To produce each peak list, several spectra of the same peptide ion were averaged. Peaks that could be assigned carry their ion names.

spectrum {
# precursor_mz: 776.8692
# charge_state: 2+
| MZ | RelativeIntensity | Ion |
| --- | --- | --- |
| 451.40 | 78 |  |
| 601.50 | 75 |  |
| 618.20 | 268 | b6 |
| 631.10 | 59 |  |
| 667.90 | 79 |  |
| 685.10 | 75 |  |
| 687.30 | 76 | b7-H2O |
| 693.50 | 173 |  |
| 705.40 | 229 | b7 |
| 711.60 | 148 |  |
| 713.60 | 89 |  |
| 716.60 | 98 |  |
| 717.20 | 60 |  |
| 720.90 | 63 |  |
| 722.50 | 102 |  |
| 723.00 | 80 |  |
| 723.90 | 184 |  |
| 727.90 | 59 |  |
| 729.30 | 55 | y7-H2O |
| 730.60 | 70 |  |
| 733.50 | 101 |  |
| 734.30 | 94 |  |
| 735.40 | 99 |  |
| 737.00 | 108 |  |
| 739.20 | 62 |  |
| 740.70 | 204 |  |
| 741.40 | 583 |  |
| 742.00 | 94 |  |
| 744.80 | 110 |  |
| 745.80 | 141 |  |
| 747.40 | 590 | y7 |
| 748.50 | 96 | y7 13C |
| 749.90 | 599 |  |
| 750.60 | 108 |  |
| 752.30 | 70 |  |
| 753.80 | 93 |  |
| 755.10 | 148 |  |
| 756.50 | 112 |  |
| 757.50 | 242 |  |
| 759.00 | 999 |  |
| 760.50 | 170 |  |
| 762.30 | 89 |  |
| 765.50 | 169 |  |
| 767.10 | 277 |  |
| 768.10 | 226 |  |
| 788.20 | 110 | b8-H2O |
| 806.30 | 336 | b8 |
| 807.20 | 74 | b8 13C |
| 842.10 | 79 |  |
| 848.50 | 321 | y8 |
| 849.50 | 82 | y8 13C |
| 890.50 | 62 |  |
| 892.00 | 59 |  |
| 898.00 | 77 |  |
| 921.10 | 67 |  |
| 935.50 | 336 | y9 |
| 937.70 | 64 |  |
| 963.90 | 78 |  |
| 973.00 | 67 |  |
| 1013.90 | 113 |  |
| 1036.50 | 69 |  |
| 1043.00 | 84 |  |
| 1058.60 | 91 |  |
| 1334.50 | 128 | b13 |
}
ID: AGEC[+57.0215]SLSTPNGLFSL (90%)
Mods: carbamidomethylation on C4
Elemental formula: C66H105N17O24S
Theoretical neutral mass: 1551.7239 Da
Explained intensity: 27%
Cleavages seen: 4 of 14
Protein match: Nucleoporin nup107 (nup107, Q10331)
Residues whose order the peaks leave open: A1-L6, P9-F13, S14-L15

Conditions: Sample origin: Schizosaccharomyces pombe. Fragmentation was done with CID. Fragment tolerance: 0.5 m/z.